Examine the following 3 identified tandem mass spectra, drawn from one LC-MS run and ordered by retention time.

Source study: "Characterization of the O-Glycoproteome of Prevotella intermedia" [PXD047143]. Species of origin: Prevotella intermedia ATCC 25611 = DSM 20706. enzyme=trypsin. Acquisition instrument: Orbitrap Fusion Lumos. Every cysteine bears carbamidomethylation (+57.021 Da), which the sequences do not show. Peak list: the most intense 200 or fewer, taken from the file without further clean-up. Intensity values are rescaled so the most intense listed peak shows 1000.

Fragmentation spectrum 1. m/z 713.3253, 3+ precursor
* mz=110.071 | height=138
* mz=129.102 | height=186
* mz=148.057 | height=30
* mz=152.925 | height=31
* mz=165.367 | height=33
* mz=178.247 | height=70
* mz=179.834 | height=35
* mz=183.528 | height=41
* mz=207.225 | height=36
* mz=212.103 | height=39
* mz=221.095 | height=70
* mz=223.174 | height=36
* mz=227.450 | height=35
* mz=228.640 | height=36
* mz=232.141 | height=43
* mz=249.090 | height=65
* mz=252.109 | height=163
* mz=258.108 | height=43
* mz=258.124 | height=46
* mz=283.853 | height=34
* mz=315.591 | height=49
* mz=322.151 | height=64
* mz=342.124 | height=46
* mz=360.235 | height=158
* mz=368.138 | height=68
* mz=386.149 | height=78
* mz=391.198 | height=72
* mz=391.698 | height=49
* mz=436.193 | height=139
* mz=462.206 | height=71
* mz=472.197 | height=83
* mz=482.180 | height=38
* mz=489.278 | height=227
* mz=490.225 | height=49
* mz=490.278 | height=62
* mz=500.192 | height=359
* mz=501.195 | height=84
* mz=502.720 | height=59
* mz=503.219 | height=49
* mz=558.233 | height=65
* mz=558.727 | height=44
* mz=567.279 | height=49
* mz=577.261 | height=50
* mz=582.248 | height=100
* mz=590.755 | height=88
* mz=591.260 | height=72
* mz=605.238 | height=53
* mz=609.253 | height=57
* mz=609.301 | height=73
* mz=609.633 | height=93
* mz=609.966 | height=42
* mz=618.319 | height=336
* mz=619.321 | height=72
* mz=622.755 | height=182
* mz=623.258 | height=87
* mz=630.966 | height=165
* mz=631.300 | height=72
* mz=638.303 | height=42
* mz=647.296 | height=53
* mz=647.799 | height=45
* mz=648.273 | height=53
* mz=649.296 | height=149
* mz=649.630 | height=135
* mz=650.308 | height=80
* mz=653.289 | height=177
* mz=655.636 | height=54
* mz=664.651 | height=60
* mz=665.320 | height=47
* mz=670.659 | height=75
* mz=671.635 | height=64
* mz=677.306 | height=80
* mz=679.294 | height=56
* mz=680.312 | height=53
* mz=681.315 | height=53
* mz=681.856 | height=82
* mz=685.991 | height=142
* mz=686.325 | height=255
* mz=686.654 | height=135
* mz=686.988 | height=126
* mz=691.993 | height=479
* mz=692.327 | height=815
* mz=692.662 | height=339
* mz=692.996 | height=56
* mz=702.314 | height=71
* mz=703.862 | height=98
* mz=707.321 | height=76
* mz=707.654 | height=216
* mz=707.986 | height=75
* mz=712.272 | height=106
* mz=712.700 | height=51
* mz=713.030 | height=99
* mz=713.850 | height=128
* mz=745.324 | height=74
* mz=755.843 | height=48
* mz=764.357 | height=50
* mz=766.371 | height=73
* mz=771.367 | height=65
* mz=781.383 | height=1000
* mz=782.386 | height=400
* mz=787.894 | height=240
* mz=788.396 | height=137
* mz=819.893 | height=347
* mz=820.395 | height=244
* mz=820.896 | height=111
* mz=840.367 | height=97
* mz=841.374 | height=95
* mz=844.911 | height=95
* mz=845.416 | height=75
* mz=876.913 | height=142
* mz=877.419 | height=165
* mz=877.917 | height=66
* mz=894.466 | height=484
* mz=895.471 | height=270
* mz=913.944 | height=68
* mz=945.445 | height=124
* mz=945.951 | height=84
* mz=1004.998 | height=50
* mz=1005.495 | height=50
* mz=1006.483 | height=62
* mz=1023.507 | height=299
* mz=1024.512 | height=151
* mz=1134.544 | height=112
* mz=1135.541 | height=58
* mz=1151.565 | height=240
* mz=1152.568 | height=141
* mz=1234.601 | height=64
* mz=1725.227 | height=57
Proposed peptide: M(+15.99)THNPDKM(+15.99)QEIYEEGRK
Assignment confidence: confident
Labelled peaks:
imm(H)	110.07
y1-H2O	129.10
NP internal	212.10
a2	221.10
b2	249.09
HN internal	252.11
QE internal	258.11
b3-CH4SO	322.15
y3	360.24
b3-H2O	368.14
b3	386.15
y6(2+)	391.20
y6(2+) iso1	391.70
b4-CH4SO	436.19
a4	472.20
b4-H2O	482.18
y4	489.28
y4 iso1	490.28
b4	500.19
b4 iso1	501.20
b9(2+)	558.23
y9-H2O(2+)	567.28
y5	618.32
y5 iso1	619.32
b10(2+)	622.76
b10(2+) iso1	623.26
b6-CH4SO	648.27
b11(2+)	679.29
parent-CH4SO(3+)	691.99
parent-CH4SO(3+) iso1	692.33
parent-CH4SO(3+) iso2	692.66
parent-CH4SO(3+) iso3	693.00
parent-H2O(3+)	707.32
parent-NH3(3+)	707.65
parent-NH3(3+) iso1	707.99
y6-NH3	764.36
y12(2+)	771.37
y6	781.38
y6 iso1	782.39
y13-CH4SO(2+)	787.89
y13-CH4SO(2+) iso1	788.40
y13(2+)	819.89
y13(2+) iso1	820.40
y13(2+) iso2	820.90
b7	840.37
b7 iso1	841.37
y14-CH4SO(2+)	844.91
y14-CH4SO(2+) iso1	845.42
y14(2+)	876.91
y14(2+) iso1	877.42
y14(2+) iso2	877.92
y7	894.47
y7 iso1	895.47
y15(2+)	945.45
y15(2+) iso1	945.95
y8-NH3	1006.48
y8	1023.51
y8 iso1	1024.51
y9-NH3	1134.54
y9-NH3 iso1	1135.54
y9	1151.57
y9 iso1	1152.57
y10-CH4SO	1234.60

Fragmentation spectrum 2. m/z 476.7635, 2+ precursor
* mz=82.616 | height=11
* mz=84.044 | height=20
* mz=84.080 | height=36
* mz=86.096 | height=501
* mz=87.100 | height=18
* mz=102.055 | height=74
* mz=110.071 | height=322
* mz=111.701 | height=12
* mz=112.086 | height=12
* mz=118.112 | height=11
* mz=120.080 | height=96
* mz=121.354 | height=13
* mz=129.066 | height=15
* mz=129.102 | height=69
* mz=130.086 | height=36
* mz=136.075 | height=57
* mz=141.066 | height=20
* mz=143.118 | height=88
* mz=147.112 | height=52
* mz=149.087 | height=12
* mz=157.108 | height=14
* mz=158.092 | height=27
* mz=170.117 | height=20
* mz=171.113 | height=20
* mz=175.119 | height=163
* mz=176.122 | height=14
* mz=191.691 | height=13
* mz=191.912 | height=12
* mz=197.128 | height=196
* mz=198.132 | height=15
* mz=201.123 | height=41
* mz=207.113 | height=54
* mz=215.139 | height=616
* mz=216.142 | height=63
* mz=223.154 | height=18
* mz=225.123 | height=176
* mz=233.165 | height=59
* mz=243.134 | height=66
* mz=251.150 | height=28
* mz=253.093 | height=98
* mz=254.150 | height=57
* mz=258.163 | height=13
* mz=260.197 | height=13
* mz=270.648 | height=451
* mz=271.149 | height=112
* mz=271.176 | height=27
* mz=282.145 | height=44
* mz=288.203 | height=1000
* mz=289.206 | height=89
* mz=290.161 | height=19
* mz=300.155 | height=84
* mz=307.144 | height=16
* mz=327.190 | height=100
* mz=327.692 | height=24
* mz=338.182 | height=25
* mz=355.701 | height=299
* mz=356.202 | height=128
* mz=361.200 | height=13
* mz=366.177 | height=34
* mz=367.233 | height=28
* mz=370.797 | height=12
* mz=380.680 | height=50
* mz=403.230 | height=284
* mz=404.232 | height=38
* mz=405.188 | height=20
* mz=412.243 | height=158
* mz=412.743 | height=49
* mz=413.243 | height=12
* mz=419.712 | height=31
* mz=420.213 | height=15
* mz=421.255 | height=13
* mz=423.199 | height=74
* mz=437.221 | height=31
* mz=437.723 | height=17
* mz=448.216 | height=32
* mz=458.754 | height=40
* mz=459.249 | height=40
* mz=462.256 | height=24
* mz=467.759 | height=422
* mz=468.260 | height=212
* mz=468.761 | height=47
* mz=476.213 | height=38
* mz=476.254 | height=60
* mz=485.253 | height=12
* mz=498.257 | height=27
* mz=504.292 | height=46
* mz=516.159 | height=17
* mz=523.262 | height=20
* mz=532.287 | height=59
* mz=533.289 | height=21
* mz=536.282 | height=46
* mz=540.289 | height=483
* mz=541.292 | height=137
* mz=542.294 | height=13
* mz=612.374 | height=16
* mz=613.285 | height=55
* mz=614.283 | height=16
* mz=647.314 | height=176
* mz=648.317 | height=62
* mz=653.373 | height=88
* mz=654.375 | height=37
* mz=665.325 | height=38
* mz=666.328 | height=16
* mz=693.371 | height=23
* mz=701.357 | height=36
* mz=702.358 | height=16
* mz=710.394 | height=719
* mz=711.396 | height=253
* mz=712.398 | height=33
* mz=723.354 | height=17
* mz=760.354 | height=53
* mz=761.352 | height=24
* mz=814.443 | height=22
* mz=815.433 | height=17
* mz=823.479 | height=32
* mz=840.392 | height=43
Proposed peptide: ELGLHDLR
Assignment confidence: confident
Labelled peaks:
imm(E-H2O)	84.04
imm(L/I)	86.10
imm(L/I) iso1	87.10
a1	102.06
imm(H)	110.07
imm(R-NH3)	112.09
LG-CO internal	143.12
y1-H2O	157.11
y1-NH3	158.09
LG internal	171.11
y1	175.12
y1 iso1	176.12
a2	215.14
a2 iso1	216.14
LH-CO internal	223.15
b2-H2O	225.12
b2	243.13
LH internal	251.15
HD internal	253.09
y4(2+)	270.65
y4(2+) iso1	271.15
y2-NH3	271.18
b3-H2O	282.15
y2	288.20
y2 iso1	289.21
b3	300.16
y5(2+)	327.19
y5(2+) iso1	327.69
y6(2+)	355.70
y6(2+) iso1	356.20
LHD internal	366.18
y3	403.23
y3 iso1	404.23
y7(2+)	412.24
y7(2+) iso1	412.74
y7(2+) iso2	413.24
LGLH internal	421.26
GLHD internal	423.20
parent-H2O(2+)	467.76
parent-H2O(2+) iso1	468.26
parent-H2O(2+) iso2	468.76
y4-NH3	523.26
b5-H2O	532.29
b5-H2O iso1	533.29
y4	540.29
y4 iso1	541.29
y4 iso2	542.29
b6-H2O	647.31
b6-H2O iso1	648.32
y5	653.37
y5 iso1	654.38
b6	665.33
b6 iso1	666.33
y6-NH3	693.37
y6	710.39
y6 iso1	711.40
y6 iso2	712.40
y7	823.48

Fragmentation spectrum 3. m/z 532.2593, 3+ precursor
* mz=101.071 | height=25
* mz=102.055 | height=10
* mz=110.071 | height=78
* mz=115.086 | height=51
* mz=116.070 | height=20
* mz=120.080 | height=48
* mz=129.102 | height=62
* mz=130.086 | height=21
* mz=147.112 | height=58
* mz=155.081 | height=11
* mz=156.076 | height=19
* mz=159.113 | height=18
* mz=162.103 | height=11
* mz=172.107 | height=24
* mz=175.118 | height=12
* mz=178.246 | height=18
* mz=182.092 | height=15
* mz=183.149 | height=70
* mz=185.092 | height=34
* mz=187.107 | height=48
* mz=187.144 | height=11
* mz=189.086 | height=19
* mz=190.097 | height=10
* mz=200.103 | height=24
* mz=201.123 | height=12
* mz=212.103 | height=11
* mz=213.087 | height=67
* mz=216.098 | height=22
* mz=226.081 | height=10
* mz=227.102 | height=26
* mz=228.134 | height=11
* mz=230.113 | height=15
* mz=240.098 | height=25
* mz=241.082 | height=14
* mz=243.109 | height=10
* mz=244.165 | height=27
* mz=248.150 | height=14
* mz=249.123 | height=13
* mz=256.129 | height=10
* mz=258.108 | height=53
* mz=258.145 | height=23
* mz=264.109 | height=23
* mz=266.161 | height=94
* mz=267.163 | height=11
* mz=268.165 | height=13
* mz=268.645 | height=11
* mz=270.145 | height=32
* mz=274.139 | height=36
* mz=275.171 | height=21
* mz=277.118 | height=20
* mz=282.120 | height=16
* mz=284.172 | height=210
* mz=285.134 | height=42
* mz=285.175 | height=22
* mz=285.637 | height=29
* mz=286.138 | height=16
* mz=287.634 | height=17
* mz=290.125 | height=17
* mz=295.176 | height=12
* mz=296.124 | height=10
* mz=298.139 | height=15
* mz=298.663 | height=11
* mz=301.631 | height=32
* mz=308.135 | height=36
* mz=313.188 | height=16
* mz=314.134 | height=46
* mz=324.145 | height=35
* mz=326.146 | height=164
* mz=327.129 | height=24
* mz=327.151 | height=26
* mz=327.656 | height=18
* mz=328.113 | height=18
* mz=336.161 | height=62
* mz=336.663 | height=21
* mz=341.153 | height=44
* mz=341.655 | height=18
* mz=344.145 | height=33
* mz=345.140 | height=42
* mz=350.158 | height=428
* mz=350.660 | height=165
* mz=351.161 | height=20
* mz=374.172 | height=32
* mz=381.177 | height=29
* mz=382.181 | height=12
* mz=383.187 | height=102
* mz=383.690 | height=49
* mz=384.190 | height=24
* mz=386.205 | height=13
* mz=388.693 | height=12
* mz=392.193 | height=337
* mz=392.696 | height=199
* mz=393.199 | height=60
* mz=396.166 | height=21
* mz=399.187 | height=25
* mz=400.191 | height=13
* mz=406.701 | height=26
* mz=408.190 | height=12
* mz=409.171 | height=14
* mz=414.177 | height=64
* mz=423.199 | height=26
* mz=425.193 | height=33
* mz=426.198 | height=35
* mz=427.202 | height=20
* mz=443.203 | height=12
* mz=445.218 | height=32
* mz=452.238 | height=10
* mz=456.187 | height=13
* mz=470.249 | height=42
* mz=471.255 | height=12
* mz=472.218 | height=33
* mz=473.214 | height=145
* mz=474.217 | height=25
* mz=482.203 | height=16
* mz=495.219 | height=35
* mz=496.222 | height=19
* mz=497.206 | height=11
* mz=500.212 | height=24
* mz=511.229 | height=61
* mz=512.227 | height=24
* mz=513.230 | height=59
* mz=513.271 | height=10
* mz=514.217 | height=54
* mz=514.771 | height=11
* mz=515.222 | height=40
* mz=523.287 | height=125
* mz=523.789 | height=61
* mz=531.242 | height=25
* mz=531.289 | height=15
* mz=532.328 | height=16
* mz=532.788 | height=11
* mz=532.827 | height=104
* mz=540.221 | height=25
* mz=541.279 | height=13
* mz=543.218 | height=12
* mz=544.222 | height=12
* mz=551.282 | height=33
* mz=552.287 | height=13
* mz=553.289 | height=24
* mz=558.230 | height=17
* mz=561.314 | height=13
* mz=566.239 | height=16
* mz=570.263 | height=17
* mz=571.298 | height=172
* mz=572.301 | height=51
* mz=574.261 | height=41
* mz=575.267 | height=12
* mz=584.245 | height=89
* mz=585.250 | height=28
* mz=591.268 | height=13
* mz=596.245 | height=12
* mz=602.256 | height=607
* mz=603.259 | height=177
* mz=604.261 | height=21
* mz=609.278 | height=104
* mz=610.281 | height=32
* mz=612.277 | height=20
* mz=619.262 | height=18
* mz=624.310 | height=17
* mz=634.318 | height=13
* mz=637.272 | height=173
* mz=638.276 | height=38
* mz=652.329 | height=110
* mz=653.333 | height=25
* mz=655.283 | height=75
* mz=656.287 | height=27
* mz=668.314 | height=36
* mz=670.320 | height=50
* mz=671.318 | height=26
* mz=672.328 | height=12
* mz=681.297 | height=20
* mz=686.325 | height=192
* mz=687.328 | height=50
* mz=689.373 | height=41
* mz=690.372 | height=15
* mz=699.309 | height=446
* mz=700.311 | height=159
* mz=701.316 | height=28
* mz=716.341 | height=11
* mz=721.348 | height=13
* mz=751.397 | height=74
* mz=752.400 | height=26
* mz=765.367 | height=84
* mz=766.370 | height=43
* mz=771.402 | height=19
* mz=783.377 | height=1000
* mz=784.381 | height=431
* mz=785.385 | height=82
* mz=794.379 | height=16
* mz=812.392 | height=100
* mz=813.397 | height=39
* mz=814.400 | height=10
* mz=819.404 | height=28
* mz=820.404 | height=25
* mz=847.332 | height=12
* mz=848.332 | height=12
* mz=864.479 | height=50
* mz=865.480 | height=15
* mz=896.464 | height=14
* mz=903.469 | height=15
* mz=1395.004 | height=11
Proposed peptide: STHFEPIPDTWHK
Assignment confidence: confident
Labelled peaks:
imm(E)	102.06
imm(H)	110.07
imm(F)	120.08
y1-H2O	129.10
y1-NH3	130.09
y1	147.11
PD-CO internal	185.09
b2	189.09
PD internal	213.09
EP internal	227.10
FE-CO internal	249.12
y2-H2O	266.16
y2-H2O iso1	267.16
FE internal	277.12
y2	284.17
HF internal	285.13
y2 iso1	285.18
HF internal iso1	286.14
PDT-H2O internal	296.12
b5(2+)	301.63
b3-H2O	308.14
PDT internal	314.13
WH internal	324.15
b3	326.15
b3 iso1	327.15
b6-H2O(2+)	341.15
b6-H2O(2+) iso1	341.66
b6(2+)	350.16
b6(2+) iso1	350.66
b6(2+) iso2	351.16
FEP internal	374.17
y6-H2O(2+)	383.19
y6-H2O(2+) iso1	383.69
y6-H2O(2+) iso2	384.19
y6(2+)	392.19
y6(2+) iso1	392.70
y6(2+) iso2	393.20
HFE-H2O internal	396.17
b7(2+)	406.70
HFE internal	414.18
TWH internal	425.19
a4	445.22
y3-H2O	452.24
y3	470.25
y3 iso1	471.26
b4	473.21
b4 iso1	474.22
PDTW internal	500.21
HFEP internal	511.23
HFEP internal iso1	512.23
THFE internal	515.22
DTWH internal	540.22
y4-H2O	553.29
y4	571.30
y4 iso1	572.30
a5	574.26
a5 iso1	575.27
b5-H2O	584.25
b5-H2O iso1	585.25
b5	602.26
b5 iso1	603.26
b5 iso2	604.26
PDTWH internal	637.27
PDTWH internal iso1	638.28
y5-H2O	668.31
a6	671.32
a6 iso1	672.33
b6-H2O	681.30
y5	686.33
y5 iso1	687.33
b6	699.31
b6 iso1	700.31
b6 iso2	701.32
y6-H2O	765.37
y6-H2O iso1	766.37
y6	783.38
y6 iso1	784.38
y6 iso2	785.39
b7-H2O	794.38
b7	812.39
b7 iso1	813.40
b7 iso2	814.40
y7	896.46
Another precursor seems to contribute: QAIVTFEQK, 2+, precursor 532.29. Ions: b2 200.10, y2 275.17, b3 313.19, y4 551.28, y5 652.33, y6 751.40, y7 864.48